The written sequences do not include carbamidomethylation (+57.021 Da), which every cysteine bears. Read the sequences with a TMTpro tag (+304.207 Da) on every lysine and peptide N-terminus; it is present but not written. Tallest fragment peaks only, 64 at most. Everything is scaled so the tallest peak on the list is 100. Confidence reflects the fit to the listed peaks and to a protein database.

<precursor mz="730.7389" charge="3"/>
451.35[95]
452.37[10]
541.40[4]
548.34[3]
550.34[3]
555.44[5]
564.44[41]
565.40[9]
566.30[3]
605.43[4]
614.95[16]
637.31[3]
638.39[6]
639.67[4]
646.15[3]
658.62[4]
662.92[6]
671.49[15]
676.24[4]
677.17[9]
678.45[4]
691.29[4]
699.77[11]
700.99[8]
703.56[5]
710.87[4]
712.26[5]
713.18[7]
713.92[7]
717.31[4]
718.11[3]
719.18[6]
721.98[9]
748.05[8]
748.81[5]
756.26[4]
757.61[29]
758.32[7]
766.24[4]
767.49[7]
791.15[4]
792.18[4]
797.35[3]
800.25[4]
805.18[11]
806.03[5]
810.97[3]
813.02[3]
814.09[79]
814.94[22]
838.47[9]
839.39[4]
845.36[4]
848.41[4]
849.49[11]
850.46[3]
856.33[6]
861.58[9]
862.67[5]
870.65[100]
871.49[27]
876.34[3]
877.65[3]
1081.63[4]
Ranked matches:
1. AYVEAN(deam)QM(ox)LGDLIK 60%
2. AYVEANQ(deam)M(ox)LGDLIK 35%
Too few site-determining ions to place the modification firmly.
From protein: Pyruvate carboxylase, mitochondrial (PC, P11498)
Residues: 893-906
Protein's organism: Homo sapiens
Precursor neutral mass: 2189.195 Da
Assignments, taking the likeliest candidate:
  870.65 b13++
  451.35 y1
  814.09 b12++
  564.44 y2
  757.61 b11++
  614.95 b8++
  671.49 b9++
  699.77 b10++
  849.49 y5
  805.18 b12-H2O++
  452.37 y1 iso1
  677.17 y9++
  861.58 b13-H2O++
  565.40 y2 iso1
  838.47 b5
  767.49 b4
  638.39 b3
  555.44 y7++
  839.39 b5 iso1
  1081.63 b7
  850.46 y5 iso1

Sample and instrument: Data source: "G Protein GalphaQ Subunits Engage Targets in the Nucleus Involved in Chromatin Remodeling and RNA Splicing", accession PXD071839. The sample under study is from Homo sapiens. Proximity labeling screen to identify signaling partners of the G protein alpha subunit Galphaq in HEK293A cells using TurboID fused to wild-type or constitutively active (Q209L) Galphaq, with a plasma membrane-targeted TurboID-CaaX as a non-specific control, each in triplicate. Biotinylated proteins were captured by streptavidin and quantified by TMT10plex multiplexed LC-MS/MS. The sample: strain: HEK293A; material: cells; extract: streptavidin pulldown of biotinylated proteins; multiplexed conditions: Galphaq(Q209L)-TurboID, Galphaq(wild type)-TurboID, TurboID-CaaX control. Proteolytic enzyme: trypsin. Instrument = Orbitrap Fusion; fragmentation = CID. Low-resolution MS/MS; allow 0.5 m/z on fragment masses.